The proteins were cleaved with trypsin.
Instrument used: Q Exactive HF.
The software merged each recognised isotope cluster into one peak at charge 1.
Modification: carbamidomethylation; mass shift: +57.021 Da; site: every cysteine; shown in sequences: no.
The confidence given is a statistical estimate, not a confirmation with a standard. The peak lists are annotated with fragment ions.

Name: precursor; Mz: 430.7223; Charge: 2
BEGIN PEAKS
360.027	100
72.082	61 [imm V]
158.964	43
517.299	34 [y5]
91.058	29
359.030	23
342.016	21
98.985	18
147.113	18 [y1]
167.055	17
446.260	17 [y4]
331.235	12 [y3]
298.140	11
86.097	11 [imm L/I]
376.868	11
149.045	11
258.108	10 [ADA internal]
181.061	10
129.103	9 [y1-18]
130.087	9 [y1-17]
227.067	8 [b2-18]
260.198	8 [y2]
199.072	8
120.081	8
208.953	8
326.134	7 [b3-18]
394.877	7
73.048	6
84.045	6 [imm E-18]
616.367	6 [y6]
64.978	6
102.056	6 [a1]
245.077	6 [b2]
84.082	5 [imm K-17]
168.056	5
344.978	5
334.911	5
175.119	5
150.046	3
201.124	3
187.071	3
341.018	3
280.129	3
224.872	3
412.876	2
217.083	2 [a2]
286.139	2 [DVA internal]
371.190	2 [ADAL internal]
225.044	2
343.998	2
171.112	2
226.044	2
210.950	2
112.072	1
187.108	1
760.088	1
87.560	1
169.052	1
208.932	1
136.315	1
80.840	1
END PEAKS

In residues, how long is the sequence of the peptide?
Residue count: 8.

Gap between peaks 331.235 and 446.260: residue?
Delta = 115.025; match: aspartate (D) (residue mass 115.027).

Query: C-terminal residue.
That is lysine (K).

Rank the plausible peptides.
EDVADALK
Conf.: firm

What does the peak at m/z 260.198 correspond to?
You are looking at y2 at m/z 260.198, which corresponds to the last 2 residues (LK), charge 1+.

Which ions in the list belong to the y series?
y1, y2, y3, y4, y5 and y6.

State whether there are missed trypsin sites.
No site was missed.

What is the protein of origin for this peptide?
Formate dehydrogenase (BJF96_g1329, A0AA44WQ41), residues 266 to 273; number of other genes with the same peptide: 1.